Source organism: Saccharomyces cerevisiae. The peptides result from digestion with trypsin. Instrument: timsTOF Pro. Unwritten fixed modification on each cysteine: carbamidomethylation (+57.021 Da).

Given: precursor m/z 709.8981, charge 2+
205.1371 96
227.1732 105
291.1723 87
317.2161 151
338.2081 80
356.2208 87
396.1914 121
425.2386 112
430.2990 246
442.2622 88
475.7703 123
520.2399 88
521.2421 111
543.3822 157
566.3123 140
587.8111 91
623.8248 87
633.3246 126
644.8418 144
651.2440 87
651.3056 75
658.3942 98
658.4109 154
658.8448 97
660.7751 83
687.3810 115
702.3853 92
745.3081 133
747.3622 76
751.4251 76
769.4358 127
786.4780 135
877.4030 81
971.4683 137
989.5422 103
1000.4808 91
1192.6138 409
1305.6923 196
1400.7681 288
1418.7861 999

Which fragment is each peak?
317.2161: y3, 430.2990: y4, 543.3822: y5, 658.4109: y6, 786.4780: y7, 1192.6138: y10, 1305.6923: y11, 227.1732: b2, 356.2208: b3, 633.3246: b5, 769.4358: y7-17, 587.8111: y10-18^2, 644.8418: y11-17^2, 338.2081: b3-18, 971.4683: b8-18, 1418.7861: prec, 520.2399: LENY internal

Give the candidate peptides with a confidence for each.
LLENYQDLLLGK (near certain, 99%)